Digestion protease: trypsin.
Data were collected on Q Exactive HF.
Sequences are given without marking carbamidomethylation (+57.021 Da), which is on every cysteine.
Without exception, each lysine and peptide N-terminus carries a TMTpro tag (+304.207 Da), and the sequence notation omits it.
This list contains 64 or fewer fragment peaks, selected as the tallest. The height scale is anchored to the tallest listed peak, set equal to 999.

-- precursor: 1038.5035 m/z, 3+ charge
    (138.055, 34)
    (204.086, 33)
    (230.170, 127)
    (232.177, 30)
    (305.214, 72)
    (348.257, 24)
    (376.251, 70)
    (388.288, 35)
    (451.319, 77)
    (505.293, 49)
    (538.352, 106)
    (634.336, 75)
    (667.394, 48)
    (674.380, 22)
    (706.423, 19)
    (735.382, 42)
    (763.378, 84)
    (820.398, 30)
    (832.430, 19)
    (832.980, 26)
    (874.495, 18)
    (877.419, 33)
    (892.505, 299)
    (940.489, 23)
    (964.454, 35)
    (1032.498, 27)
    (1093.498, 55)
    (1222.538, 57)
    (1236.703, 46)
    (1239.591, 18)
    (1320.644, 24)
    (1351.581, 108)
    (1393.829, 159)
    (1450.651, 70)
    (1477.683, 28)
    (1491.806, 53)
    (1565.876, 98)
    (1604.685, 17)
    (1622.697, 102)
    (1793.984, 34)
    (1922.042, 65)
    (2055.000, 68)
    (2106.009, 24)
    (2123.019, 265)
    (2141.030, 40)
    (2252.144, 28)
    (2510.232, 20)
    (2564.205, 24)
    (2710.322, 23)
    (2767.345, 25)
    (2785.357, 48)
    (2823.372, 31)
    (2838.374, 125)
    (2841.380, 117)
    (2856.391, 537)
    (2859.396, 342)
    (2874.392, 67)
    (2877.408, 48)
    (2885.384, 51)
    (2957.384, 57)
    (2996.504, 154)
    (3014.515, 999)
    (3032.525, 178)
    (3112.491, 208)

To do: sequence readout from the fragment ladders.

Precursor neutral mass is 3112.489 Da (m/z 1038.5035, charge state 3+).

Start at 19.018 (water plus a proton) and follow the y series from the C-terminus:
y1 451.319: +432.301 = K(+304.21)
y2 538.352: +87.033 = S
y3 667.394: +129.042 = E
y5 892.505: +225.111 = a gap (could be P + Q, in either order)
y? 1491.806: +599.301 = a gap that this step does not resolve
Beyond the last y ion, up to the whole peptide (MH+): 1621.69 = a gap that this step does not resolve

b-ion ladder, read starting at the N-terminus, from a single proton (1.007):
b1 376.251: +375.244 = A with the terminal +304.21
b2 505.293: +129.042 = E
b3 634.336: +129.043 = E
b4 763.378: +129.042 = E
b5 820.398: +57.020 = G
b6 877.419: +57.021 = G
b7 964.454: +87.035 = S
b8 1093.498: +129.044 = E
b9 1222.538: +129.040 = E
b10 1351.581: +129.043 = E
b11 1450.651: +99.070 = V
b13 1622.697: +172.046 = a gap (could be D + G, in either order)
b14 2055.000: +432.303 = K(+304.21)

Given the precursor mass, the b ion at 2055.000 and the y ion at 892.505 break bonds that are 167.00 apart: S(+79.97)

That gives AEEEGGSEEEV[172.046 Da]KS[Phospho][225.111 Da]ESK; these steps do not settle the rest.

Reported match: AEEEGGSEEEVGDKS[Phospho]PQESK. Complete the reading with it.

GD accounts for the 172.046 gap (calc. 172.048).
PQ accounts for the 225.111 gap (calc. 225.111).
The whole peptide comes to 3112.491 Da, against 3112.489 measured.

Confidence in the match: 99%
Fragment assignments:
| m/z | ion |
|---|---|
| 305.214 | intact tag |
| 348.257 | a1 |
| 376.251 | b1 |
| 451.319 | y1 |
| 505.293 | b2 |
| 538.352 | y2 |
| 634.336 | b3 |
| 667.394 | y3 |
| 735.382 | a4 |
| 763.378 | b4 |
| 820.398 | b5 |
| 832.430 | y9^2 |
| 832.980 | y10-98^2 |
| 874.495 | y5-18 |
| 877.419 | b6 |
| 892.505 | y5 |
| 964.454 | b7 |
| 1032.498 | precursor-18^3 |
| 1093.498 | b8 |
| 1222.538 | b9 |
| 1239.591 | b18-98^2 |
| 1320.644 | y19-98^2 |
| 1351.581 | b10 |
| 1393.829 | y7-98 |
| 1450.651 | b11 |
| 1491.806 | y7 |
| 1565.876 | y9-98 |
| 1604.685 | b13-18 |
| 1622.697 | b13 |
| 1793.984 | y11-98 |
| 2055.000 | b14 |